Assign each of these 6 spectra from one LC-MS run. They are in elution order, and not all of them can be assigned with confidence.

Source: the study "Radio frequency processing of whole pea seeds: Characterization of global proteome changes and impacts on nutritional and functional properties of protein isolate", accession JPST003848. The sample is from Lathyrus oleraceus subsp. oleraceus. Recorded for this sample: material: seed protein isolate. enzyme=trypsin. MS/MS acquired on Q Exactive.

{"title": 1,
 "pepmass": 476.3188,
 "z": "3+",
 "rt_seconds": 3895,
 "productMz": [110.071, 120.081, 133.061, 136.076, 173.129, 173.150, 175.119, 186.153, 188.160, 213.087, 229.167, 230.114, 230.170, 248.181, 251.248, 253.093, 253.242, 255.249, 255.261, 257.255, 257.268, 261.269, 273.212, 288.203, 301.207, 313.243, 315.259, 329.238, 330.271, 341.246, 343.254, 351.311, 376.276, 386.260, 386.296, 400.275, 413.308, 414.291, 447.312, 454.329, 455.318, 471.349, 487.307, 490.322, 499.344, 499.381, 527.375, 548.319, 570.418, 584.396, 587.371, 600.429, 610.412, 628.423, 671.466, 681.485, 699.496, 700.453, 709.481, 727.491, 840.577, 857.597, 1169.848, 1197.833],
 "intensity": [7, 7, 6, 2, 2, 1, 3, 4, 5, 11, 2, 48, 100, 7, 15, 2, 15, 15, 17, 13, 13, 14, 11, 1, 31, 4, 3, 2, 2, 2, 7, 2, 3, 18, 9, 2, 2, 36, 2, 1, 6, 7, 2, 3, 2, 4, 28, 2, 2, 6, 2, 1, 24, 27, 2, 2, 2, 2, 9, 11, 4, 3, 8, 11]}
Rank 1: [+229.1629]-AILTVLK[+229.1629]PN
How sure: near certain
Mods: a TMT 6/10/11-plex tag on the N-terminus and a TMT 6/10/11-plex tag on K7
Formula: C61[13C]8H121N13[15N]2O16
Calculated monoisotopic mass: 1425.9325 Da
Error: +1.5 ppm
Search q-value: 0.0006
Neutral mass: 1425.935 Da
Cleavage: one end was not made by the enzyme
Order not fixed by the main ion series: none
Identified fragments:
- y1, 133.06
- y2-17, 213.09
- y2, 230.11
- whole tag, 230.17
- a1, 273.21
- b1, 301.21
- a2, 386.30
- b2, 414.29
- internal K[+229.1629]P, 455.32
- internal LK[+229.1629], 471.35
- a3, 499.38
- b3, 527.38
- internal VLK[+229.1629], 570.42
- y3, 587.37
- a4, 600.43
- b4-18, 610.41
- b4, 628.42
- internal TVLK[+229.1629], 671.47
- a5, 699.50
- y4, 700.45
- b5-18, 709.48
- b5, 727.49
- b6, 840.58
- b7, 1197.83

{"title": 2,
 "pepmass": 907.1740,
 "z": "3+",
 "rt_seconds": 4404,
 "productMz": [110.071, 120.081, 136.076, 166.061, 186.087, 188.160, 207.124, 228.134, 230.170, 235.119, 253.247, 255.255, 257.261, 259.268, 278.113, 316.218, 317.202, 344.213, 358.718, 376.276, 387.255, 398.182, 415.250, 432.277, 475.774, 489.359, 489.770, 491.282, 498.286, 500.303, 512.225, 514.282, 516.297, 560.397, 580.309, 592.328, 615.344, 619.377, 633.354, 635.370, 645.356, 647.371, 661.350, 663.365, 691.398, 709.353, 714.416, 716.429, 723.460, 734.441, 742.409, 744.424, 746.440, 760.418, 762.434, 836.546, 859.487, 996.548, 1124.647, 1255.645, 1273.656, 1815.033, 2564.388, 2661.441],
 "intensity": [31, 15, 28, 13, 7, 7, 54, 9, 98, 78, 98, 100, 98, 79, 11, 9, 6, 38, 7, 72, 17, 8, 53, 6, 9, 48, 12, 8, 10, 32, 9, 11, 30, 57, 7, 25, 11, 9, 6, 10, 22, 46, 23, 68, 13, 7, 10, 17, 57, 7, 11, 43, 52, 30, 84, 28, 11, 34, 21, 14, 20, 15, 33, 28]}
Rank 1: [+229.1629]-NAM[+15.9949]VVPHYNLNANSIIYALK[+229.1629]
How sure: long shot
Not ruled out: [+229.1629]-NAMVVPH[+15.9949]YNLNANSIIYALK[+229.1629], long shot; [+229.1629]-NAMVVP[+15.9949]HYNLNANSIIYALK[+229.1629], long shot
Same sequence; the site is what is uncertain.
Neutral mass: 2718.500 Da
Identified fragments (top candidate):
- immonium H, 110.07
- immonium Y, 136.08
- whole tag, 230.17
- a1, 316.22
- b1, 344.21
- y1, 376.28
- a2, 387.26
- internal PHY, 398.18
- b2, 415.25
- y2, 489.36
- b3-64, 498.29
- internal PHYN, 512.23
- y3, 560.40
- b4, 661.35
- y11-17^2, 716.43
- y4, 723.46
- b5-18, 742.41
- b5, 760.42
- y5, 836.55

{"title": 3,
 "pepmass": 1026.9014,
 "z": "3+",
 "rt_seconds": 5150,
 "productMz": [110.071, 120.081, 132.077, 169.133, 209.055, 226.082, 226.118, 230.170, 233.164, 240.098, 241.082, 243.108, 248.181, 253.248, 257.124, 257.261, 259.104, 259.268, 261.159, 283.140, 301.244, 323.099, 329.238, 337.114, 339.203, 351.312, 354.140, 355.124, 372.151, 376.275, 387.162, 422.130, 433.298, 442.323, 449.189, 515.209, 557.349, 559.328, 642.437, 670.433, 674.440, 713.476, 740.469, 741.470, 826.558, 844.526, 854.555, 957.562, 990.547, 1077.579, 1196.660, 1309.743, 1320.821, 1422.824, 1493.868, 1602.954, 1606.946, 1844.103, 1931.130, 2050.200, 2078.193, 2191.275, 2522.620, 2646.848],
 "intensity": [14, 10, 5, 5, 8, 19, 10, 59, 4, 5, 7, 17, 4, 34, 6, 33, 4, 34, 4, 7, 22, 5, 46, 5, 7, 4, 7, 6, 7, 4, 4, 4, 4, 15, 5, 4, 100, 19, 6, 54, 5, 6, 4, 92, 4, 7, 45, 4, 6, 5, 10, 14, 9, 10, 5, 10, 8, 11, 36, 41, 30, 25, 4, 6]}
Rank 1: [+229.1629]-VLDLAIPVNRPGQIQSFLLSGNQNQQ
How sure: toss-up
Not ruled out: [+229.1629]-VLDLAIPVNRPGQLQSFLLSGNQNQQ, toss-up
The sequence fits with Ile and with Leu.
Neutral mass: 3077.682 Da
Identified fragments (top candidate):
- immonium F, 120.08
- whole tag, 230.17
- internal FL-28, 233.16
- internal NQ, 243.11
- y2-18, 257.12
- internal SGN, 259.10
- internal FL, 261.16
- internal PGQ, 283.14
- a1, 301.24
- b1, 329.24
- y3-17, 372.15
- internal SGNQ, 387.16
- b2, 442.32
- b3, 557.35
- a4, 642.44
- b4, 670.43
- a5, 713.48
- b5, 741.47
- a6, 826.56
- b6, 854.56
- b16-17^2, 957.56
- b10, 1320.82
- b13, 1602.95
- b15, 1844.10
- b16, 1931.13
- a17, 2050.20
- b17, 2078.19
- b18, 2191.28

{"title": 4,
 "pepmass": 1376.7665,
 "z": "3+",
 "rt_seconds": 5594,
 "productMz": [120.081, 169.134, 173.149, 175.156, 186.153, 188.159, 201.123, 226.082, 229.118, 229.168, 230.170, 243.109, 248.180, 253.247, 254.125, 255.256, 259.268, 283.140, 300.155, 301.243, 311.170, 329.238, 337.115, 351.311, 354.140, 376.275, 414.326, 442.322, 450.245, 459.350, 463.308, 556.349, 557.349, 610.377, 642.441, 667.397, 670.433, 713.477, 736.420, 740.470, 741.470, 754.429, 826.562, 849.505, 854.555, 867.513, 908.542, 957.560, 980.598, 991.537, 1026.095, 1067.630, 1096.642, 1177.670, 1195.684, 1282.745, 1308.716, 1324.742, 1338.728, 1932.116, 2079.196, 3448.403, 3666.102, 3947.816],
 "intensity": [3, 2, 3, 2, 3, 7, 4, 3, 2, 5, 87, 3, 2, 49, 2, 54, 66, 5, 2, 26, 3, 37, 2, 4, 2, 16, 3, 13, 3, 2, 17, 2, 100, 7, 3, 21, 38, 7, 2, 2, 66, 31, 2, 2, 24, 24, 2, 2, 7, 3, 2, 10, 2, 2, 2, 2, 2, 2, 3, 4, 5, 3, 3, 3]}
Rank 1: [+229.1629]-VLDLAIPVN[+0.9840]RPGQIQSFLLSGNQNQQSILSGFSK[+229.1629]
How sure: long shot
Not ruled out: [+229.1629]-VLDLAIPVNRPGQIQ[+0.9840]SFLLSGNQNQQSILSGFSK[+229.1629], long shot; [+229.1629]-VLDLAIPVNRPGQ[+0.9840]IQSFLLSGNQNQQSILSGFSK[+229.1629], long shot; [+229.1629]-VLDLAIPVNRPGQ[+0.9840]LQSFLLSGNQNQQSILSGFSK[+229.1629], long shot
Neutral mass: 4127.278 Da
Identified fragments (top candidate):
- immonium F, 120.08
- internal LS, 201.12
- internal LD, 229.12
- whole tag, 230.17
- internal NQ, 243.11
- internal PGQ, 283.14
- internal DLA, 300.16
- a1, 301.24
- b1, 329.24
- y1, 376.28
- a2, 414.33
- b2, 442.32
- y2, 463.31
- b3, 557.35
- y3, 610.38
- a4, 642.44
- y4, 667.40
- b4, 670.43
- a5, 713.48
- y5-18, 736.42
- b5, 741.47
- y5, 754.43
- a6, 826.56
- y6-18, 849.51
- b6, 854.56
- y6, 867.51
- b16-18^2, 957.56
- y7, 980.60
- y8, 1067.63
- b18^2, 1096.64
- y9-18, 1177.67
- y9, 1195.68
- b16, 1932.12
- b17, 2079.20

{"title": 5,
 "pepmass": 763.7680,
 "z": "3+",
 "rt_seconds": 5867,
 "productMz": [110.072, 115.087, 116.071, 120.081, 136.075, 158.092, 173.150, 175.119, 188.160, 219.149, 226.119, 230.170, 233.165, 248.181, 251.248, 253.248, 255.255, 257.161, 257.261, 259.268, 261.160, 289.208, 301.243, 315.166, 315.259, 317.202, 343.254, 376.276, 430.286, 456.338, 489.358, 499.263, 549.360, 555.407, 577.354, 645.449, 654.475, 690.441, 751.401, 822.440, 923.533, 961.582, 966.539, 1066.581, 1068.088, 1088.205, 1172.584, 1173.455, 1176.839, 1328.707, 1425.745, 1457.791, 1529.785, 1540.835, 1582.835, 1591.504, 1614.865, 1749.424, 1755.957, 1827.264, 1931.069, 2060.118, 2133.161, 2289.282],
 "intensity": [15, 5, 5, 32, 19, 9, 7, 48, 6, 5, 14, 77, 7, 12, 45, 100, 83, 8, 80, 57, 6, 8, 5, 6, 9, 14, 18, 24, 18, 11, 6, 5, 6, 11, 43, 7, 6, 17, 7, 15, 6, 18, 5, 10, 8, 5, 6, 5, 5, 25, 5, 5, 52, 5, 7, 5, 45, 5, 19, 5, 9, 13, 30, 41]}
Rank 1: [+229.1629]-SLFIPQYLDSNLIIFVR with a sodium ion in place of a proton (+21.982 Da); the site is not settled
How sure: very likely
Protein match: Cupin type-1 domain-containing protein (KIW84_076090, A0A9D4VX01)
Organism: Pisum sativum
Neutral mass: 2288.282 Da
Identified fragments:
- immonium F, 120.08
- immonium Y, 136.08
- y1-17, 158.09
- y1, 175.12
- whole tag, 230.17
- y2-17, 257.16
- a1, 289.21
- internal SNL, 315.17
- b1, 317.20
- b2, 430.29
- a3, 549.36
- b3, 577.35
- b4, 690.44
- y8, 961.58
- b9, 1328.71
- b11, 1529.79
- y13-17, 1582.84
- b13, 1755.96
- precursor, 2289.28

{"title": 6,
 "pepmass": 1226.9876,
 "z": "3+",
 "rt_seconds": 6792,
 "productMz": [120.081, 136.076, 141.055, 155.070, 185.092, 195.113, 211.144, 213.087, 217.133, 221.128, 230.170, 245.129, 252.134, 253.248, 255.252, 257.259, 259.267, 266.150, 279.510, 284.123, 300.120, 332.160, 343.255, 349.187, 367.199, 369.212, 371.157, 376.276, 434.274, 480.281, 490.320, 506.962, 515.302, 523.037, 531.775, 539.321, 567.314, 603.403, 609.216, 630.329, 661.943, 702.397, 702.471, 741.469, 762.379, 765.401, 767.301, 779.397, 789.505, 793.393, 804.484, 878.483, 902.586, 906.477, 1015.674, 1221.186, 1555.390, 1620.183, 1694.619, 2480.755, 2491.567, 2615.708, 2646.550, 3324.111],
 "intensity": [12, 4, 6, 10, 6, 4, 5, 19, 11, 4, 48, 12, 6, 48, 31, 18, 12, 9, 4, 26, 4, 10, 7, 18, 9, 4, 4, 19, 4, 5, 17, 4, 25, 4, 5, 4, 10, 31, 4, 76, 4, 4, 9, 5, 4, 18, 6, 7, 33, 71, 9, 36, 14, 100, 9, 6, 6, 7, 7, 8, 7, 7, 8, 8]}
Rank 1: [+229.1629]-LGDDYIPPATLSPDALPFSC[+45.9877]QWILSVLNK[+229.1629] as its M+1 isotope
How sure: very likely
Protein match: Valine--tRNA ligase, mitochondrial (KIW84_065453, A0A9D4WEE0)
Organism: Pisum sativum
Neutral mass: 3677.941 Da (M+1 peak)
Identified fragments:
- immonium F, 120.08
- immonium Y, 136.08
- internal SP, 185.09
- internal PP, 195.11
- internal IP, 211.14
- internal PD, 213.09
- internal PF-28, 217.13
- whole tag, 230.17
- internal PF, 245.13
- internal PPA, 266.15
- internal PDA, 284.12
- internal SPD, 300.12
- internal PFS, 332.16
- b1, 343.26
- internal PPAT, 367.20
- internal SPDA, 371.16
- y1, 376.28
- internal PPATL, 480.28
- y2, 490.32
- b3, 515.30
- internal PPATLS, 567.31
- y3, 603.40
- internal PFSC[+45.9877]Q, 609.22
- b4, 630.33
- y4, 702.47
- a5, 765.40
- y5, 789.51
- b5, 793.39
- a6, 878.48
- y6, 902.59
- b6, 906.48
- y7, 1015.67